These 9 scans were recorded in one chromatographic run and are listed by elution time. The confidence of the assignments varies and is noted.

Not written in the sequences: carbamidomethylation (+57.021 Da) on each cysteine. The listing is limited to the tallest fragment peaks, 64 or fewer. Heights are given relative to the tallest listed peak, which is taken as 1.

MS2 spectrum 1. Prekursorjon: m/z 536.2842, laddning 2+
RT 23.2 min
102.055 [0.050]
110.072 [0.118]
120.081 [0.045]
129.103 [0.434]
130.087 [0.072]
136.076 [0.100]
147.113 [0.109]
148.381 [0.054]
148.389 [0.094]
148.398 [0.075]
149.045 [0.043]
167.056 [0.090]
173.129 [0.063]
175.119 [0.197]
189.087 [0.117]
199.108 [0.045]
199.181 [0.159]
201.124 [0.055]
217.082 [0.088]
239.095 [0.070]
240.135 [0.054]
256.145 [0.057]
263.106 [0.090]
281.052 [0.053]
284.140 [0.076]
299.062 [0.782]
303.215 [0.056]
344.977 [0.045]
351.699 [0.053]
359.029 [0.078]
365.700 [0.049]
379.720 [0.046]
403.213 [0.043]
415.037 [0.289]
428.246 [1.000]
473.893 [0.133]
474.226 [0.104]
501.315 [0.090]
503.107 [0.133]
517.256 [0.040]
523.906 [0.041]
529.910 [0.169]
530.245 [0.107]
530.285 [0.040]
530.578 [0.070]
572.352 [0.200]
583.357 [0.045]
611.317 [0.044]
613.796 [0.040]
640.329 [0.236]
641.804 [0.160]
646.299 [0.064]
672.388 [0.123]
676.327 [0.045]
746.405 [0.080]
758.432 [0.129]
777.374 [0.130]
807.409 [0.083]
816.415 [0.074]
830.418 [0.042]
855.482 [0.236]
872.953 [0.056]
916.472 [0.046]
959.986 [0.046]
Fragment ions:
102.055: immonium E
175.119: y1
189.087: a2
217.082: b2
379.720: y6(2+)
428.246: y7(2+)
501.315: y4
572.352: y5
758.432: y6
855.482: y7
First choice: SEPWATKPR
Probability correct: 99%

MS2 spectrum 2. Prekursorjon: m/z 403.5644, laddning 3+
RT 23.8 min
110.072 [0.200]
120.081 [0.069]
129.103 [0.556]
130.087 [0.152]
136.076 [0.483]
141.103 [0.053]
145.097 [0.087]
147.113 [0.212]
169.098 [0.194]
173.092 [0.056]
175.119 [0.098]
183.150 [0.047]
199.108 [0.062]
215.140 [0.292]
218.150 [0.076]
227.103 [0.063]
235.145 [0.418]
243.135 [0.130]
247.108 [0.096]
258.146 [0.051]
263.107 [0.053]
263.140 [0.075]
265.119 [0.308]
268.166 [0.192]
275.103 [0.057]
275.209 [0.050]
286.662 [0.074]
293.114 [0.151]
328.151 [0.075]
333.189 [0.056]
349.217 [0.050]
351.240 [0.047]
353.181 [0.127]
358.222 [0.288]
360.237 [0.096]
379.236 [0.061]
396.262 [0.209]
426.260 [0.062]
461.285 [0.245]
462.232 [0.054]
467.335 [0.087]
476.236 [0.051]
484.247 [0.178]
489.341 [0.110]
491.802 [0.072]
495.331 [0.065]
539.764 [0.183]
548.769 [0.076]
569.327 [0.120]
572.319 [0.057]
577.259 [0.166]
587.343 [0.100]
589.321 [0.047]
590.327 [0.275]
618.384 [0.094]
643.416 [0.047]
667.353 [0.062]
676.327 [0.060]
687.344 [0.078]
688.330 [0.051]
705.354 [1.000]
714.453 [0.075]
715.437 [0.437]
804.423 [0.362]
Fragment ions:
110.072: immonium H
129.103: y1-H2O
130.087: y1-NH3
145.097: a2
147.113: y1
173.092: b2
218.150: y2
349.217: y7-NH3(2+)
426.260: y8(2+)
569.327: y11(2+)
643.416: y6
714.453: y7
First choice: ATANHAAQLLAK
Probability correct: 90%
Further peaks fit a co-eluting peptide: KVPAVPETLKK, 3+, precursor 403.92. Ions: y2 275.209, b4 396.262, y4 489.341, b5 495.331, y5 618.384, y6 715.437

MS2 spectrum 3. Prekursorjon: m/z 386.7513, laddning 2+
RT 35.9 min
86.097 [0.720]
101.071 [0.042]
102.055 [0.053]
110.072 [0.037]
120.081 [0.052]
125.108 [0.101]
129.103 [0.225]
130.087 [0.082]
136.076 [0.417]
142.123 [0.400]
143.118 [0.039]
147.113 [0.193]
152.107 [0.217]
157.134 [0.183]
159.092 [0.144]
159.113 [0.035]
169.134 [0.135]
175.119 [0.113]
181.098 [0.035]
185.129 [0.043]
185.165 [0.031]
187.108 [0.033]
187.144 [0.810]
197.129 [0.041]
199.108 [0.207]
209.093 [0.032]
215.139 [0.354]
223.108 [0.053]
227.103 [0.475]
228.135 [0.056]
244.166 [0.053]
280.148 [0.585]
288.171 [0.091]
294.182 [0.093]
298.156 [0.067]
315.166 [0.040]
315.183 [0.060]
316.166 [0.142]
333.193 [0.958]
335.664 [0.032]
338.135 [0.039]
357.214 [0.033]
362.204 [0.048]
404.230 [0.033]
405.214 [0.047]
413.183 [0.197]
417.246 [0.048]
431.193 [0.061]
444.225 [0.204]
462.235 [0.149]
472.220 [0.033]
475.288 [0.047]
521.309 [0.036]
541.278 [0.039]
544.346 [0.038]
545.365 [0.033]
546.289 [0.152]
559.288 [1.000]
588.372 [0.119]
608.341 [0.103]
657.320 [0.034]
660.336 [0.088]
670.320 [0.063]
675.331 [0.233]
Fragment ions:
86.097: immonium L/I
101.071: immonium Q
129.103: y1-H2O
130.087: y1-NH3
147.113: y1
228.135: b2
545.365: y5
First choice: VQLTIAK
Probability correct: 35%

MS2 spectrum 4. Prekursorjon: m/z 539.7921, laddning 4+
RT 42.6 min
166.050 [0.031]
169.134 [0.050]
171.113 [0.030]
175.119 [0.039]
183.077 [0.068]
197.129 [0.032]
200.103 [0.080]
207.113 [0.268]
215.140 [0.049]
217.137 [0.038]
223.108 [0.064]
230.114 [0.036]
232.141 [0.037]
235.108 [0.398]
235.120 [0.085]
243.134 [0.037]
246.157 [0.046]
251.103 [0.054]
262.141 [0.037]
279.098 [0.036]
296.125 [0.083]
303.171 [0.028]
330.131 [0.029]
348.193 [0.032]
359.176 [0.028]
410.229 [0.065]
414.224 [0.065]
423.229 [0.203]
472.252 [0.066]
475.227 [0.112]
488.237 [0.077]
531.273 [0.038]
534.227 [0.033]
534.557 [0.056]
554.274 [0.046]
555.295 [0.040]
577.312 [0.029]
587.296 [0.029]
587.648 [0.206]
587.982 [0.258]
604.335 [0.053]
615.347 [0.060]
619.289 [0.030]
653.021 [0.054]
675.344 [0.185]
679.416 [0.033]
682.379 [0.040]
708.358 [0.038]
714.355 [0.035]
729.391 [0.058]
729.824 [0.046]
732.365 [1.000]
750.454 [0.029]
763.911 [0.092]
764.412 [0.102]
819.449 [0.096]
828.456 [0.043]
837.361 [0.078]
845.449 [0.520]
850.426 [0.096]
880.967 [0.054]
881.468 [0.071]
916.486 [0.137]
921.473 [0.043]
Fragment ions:
175.119: y1
183.077: b2-NH3
200.103: b2
246.157: y2
410.229: y7(2+)
472.252: y4
555.295: y14(3+)
587.648: y15(3+)
587.982: y15(3+) 13C
604.335: y10(2+)
653.021: y17(3+)
682.379: y12(2+)
763.911: y13(2+)
764.412: y13(2+) 13C
819.449: y7
850.426: b8
880.967: y15(2+)
881.468: y15(2+) 13C
First choice: AQPVPHYGVPYKPHIPEAR
Probability correct: 99%
Further peaks fit a co-eluting peptide: YAIGSLNEGR, 2+, precursor 540.28. Ions: y2 232.141, b2 235.108, b3 348.193, y4 475.227, y6 675.344, y7 732.365, y8 845.449, y9 916.486

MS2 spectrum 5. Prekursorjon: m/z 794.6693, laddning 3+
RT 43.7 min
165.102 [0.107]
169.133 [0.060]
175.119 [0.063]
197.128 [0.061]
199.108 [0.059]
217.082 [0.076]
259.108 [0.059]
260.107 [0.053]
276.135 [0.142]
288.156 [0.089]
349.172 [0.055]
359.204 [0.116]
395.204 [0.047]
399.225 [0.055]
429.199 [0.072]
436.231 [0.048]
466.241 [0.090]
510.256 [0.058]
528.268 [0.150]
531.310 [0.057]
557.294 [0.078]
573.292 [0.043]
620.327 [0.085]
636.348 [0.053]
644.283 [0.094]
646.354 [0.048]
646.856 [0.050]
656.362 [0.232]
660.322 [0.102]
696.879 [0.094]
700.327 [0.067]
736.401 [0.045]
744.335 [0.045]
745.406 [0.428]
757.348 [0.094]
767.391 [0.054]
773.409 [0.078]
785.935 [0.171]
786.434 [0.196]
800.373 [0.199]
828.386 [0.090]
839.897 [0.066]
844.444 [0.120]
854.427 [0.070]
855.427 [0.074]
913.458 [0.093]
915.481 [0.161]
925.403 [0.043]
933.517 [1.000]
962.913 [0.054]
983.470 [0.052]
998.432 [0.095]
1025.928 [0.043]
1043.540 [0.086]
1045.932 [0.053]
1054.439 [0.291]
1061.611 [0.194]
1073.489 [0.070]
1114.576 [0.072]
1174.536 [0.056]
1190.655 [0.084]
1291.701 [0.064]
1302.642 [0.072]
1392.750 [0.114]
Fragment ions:
349.172: y3
395.204: b4
466.241: b5
620.327: y6
767.391: y7
854.427: y8
855.427: y8 13C
925.403: b9
983.470: y9
First choice: HGTVASQDEDDDEESFGTLSDK
Probability correct: 90%
Further peaks fit a co-eluting peptide: FQGPTCETCQTCLGVCAEHK, 3+, precursor 795.00. Ions: b2 276.135, y5 644.283, y7 800.373, y8 913.458, y9 1073.489, y10 1174.536

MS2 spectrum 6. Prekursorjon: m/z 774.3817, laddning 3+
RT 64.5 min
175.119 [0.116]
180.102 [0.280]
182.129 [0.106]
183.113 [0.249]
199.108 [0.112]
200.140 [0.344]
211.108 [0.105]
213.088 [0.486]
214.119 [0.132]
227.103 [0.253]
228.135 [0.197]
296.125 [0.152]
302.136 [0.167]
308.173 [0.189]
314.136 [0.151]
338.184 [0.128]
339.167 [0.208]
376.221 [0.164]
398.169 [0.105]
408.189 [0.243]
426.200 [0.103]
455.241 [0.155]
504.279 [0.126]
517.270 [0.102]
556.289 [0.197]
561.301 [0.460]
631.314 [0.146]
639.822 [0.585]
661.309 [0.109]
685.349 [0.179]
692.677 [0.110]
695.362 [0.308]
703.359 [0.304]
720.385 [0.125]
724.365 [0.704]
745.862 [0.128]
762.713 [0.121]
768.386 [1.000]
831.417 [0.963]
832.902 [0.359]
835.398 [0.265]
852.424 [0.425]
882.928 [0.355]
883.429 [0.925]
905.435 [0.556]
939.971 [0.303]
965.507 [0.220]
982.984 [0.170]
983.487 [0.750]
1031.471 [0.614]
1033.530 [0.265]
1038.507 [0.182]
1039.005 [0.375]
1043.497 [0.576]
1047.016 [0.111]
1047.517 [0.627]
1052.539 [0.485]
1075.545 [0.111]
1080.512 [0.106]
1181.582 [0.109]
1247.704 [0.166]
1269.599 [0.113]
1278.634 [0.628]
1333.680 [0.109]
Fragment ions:
180.102: y3-NH3(2+)
199.108: internal PE-CO
213.088: internal PD
227.103: internal PE
296.125: internal PES-H2O
308.173: b3
314.136: internal PES
376.221: y3
455.241: b4
504.279: y4
556.289: b5
561.301: y5
631.314: y11-NH3(2+)
639.822: y11(2+)
685.349: b6-H2O
703.359: b6
724.365: y6
745.862: y13(2+)
831.417: b7
835.398: y7-NH3
852.424: y7
883.429: y15(2+)
965.507: y8
1043.497: b9
1052.539: y9
1181.582: y10
1269.599: b11
1278.634: y11
First choice: VAHFTFQPDPESLQYGQTQK
Probability correct: 99%

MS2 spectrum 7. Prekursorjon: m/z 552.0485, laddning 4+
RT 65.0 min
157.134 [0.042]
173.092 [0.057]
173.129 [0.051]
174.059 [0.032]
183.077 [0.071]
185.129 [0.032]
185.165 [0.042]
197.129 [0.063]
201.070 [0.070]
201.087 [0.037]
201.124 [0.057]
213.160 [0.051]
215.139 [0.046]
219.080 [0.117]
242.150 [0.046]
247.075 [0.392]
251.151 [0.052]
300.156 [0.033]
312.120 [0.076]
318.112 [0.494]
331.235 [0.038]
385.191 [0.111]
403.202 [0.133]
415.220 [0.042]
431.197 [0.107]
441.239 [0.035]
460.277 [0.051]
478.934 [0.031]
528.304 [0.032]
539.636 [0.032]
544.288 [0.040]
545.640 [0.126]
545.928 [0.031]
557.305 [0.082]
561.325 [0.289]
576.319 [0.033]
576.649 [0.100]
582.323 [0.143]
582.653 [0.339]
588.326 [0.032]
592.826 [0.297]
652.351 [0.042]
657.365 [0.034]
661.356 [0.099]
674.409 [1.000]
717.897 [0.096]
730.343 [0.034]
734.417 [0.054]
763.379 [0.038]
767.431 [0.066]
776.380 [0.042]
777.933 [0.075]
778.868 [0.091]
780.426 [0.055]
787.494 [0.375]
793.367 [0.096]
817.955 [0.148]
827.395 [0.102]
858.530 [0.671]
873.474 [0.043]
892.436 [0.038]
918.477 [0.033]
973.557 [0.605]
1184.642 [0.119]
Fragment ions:
173.092: a2
183.077: b2-H2O
201.087: b2
312.120: b3-H2O
441.239: y12(3+)
478.934: y13(3+)
545.640: y15(3+)
588.326: y16(3+)
592.826: y11(2+)
652.351: y12-H2O(2+)
661.356: y12(2+)
717.897: y13(2+)
767.431: y14(2+)
780.426: y7
817.955: y15(2+)
873.474: y16-NH3(2+)
1184.642: y11
First choice: EAELQTVLHPGLHTQFLGSK
Probability correct: 90%
Further peaks fit a co-eluting peptide: MDAILTEAIK, 2+, precursor 552.80. Ions: b2 247.075, b3 318.112, y3 331.235, b4 431.197, y4 460.277, y5 561.325, y6 674.409, y7 787.494, y8 858.530, y9 973.557

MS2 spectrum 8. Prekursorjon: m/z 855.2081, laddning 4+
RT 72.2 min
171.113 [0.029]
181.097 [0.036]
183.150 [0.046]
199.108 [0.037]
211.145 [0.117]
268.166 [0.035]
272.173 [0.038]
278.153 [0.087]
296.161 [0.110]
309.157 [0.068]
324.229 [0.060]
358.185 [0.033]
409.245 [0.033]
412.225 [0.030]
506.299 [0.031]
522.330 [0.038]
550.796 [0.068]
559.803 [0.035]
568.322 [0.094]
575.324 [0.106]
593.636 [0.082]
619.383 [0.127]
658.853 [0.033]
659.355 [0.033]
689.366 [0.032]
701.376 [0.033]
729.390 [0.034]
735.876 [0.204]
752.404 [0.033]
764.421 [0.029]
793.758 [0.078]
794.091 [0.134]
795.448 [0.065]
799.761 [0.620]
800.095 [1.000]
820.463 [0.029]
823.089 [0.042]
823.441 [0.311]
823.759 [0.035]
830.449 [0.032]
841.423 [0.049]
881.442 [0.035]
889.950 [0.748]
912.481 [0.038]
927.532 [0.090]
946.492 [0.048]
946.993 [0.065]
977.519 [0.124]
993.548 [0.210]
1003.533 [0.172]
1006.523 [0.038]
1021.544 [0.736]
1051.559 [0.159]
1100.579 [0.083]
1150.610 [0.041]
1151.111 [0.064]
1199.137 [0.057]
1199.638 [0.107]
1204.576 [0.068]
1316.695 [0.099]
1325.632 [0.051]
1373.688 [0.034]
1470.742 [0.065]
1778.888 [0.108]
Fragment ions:
171.113: internal PT-CO
181.097: internal PT-H2O
183.150: internal PI-CO
199.108: internal PT
211.145: internal PI
278.153: y2
296.161: internal PTP
309.157: internal PPN
324.229: internal PLI
358.185: b3
409.245: internal PTPL
412.225: b8(2+)
506.299: internal PPTPL
522.330: internal PTPLI
550.796: b11-H2O(2+)
559.803: b11(2+)
568.322: b5
575.324: y5
593.636: y16(3+)
619.383: internal PPTPLI
658.853: b13(2+)
659.355: b13(2+) 13C
701.376: y19(3+)
735.876: y13(2+)
752.404: b7
795.448: a8
799.761: y22(3+)
800.095: y22(3+) 13C
820.463: b16(2+)
823.441: b8
841.423: y15(2+)
881.442: y16-NH3(2+)
889.950: y16(2+)
946.492: y17(2+)
946.993: y17(2+) 13C
993.548: a10
1003.533: b10-H2O
1021.544: b10
1051.559: y19(2+)
1100.579: b11-H2O
1150.610: y21(2+)
1151.111: y21(2+) 13C
1199.137: y22(2+)
1199.638: y22(2+) 13C
1316.695: b13
1373.688: y12
1470.742: y13
1778.888: y16
First choice: SNRPIPSAPTPPTPLIPPNPPSHSNLYPTVMK
Probability correct: 90%

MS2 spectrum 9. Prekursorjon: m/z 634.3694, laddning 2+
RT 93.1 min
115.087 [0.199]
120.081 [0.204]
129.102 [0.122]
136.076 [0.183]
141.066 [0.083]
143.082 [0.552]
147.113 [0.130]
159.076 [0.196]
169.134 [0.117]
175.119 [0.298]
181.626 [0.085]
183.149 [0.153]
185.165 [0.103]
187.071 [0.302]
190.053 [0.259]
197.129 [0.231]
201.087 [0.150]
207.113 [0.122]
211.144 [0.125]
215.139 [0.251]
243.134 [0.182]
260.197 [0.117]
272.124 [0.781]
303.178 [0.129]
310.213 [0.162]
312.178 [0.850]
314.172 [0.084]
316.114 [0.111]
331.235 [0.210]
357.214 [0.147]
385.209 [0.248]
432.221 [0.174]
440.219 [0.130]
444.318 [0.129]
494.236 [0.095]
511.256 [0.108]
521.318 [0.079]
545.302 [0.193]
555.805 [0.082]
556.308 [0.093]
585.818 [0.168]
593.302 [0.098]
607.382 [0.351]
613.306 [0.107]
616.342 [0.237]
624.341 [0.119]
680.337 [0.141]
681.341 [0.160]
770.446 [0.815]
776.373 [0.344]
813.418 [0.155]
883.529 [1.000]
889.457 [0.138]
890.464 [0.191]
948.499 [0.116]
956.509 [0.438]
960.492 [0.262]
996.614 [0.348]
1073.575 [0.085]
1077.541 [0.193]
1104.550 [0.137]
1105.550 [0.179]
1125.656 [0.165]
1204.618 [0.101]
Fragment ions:
115.087: a2
129.102: y1-H2O
136.076: immonium Y
143.082: b2
147.113: y1
260.197: y2
272.124: b3
314.172: internal AEI
331.235: y3
357.214: a4
385.209: b4
440.219: internal LYY
444.318: y4
511.256: internal YYLA
607.382: y5
770.446: y6
883.529: y7
996.614: y8
1125.656: y9
First choice: AAEILYYLALK
Probability correct: 99%
Further peaks fit a co-eluting peptide: GEEAPVIVGSALCALEQR, 3+, precursor 633.66. Ions: y1 175.119, b2 187.071, y2 303.178, b3 316.114, y3 432.221, y4 545.302, y5 616.342, y6 776.373, y7 889.457, y8 960.492, y10 1104.550

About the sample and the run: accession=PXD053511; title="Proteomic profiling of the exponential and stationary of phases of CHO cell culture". Species sampled: Cricetulus griseus. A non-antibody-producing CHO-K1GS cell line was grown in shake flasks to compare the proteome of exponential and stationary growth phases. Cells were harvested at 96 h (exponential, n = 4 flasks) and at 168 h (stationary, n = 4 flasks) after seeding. Sample details: strain: CHO-K1GS (non-antibody producing); material: cell pellet; medium: CD FortiCHO with 4 mM L-glutamine; treatment: cycloheximide before harvest; dose: 100 µg/ml for 5 min; time: 96 h (exponential phase). Enzyme: trypsin. Spectra were recorded on Orbitrap Eclipse using HCD fragmentation.